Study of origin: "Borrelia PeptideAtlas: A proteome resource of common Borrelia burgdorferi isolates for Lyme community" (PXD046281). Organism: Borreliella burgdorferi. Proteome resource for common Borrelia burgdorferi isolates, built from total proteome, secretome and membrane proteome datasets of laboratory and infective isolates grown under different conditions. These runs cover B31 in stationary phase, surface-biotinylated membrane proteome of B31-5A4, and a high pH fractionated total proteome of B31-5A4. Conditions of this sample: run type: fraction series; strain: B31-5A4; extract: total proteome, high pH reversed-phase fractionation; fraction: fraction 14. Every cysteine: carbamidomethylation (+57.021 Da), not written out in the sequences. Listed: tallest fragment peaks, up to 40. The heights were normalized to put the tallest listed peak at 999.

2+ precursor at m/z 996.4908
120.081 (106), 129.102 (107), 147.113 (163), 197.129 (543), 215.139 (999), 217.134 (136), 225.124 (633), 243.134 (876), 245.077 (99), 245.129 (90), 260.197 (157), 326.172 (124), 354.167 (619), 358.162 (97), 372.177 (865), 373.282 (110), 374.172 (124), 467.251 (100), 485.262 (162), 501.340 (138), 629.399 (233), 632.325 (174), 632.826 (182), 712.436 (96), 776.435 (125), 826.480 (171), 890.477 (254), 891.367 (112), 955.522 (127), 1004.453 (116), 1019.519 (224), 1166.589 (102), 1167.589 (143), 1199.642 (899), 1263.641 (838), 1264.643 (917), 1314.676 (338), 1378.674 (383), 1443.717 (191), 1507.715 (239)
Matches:
* EIELEN(+0.98)PFENM(+15.99)GAQLLK, confident, 98%
Formula: C87H138N20O31S; Monoisotopic mass: 1990.9558 Da; Precursor mass error: +5.7 ppm
Fragment assignments:
* 120.081 = Imm-F
* 129.102 = y1-H2O
* 147.113 = y1
* 215.139 = a2
* 217.134 = int. PF-CO
* 225.124 = b2-H2O
* 243.134 = b2
* 245.077 = int. EN(+0.98)
* 245.129 = int. PF
* 260.197 = y2
* 354.167 = b3-H2O
* 358.162 = int. LEN(+0.98)
* 372.177 = b3
* 373.282 = y3
* 374.172 = int. PFE
* 467.251 = b4-H2O
* 485.262 = b4
* 501.340 = y4
* 629.399 = y6
* 632.325 = y11++
* 632.826 = y11++ M+1
* 712.436 = y7-CH4SO
* 776.435 = y7
* 826.480 = y8-CH4SO
* 890.477 = y8
* 955.522 = y9-CH4SO
* 1019.519 = y9
* 1166.589 = y10
* 1167.589 = y10 M+1
* 1199.642 = y11-CH4SO
* 1263.641 = y11
* 1264.643 = y11 M+1
* 1314.676 = y12-CH4SO
* 1378.674 = y12
* 1443.717 = y13-CH4SO
* 1507.715 = y13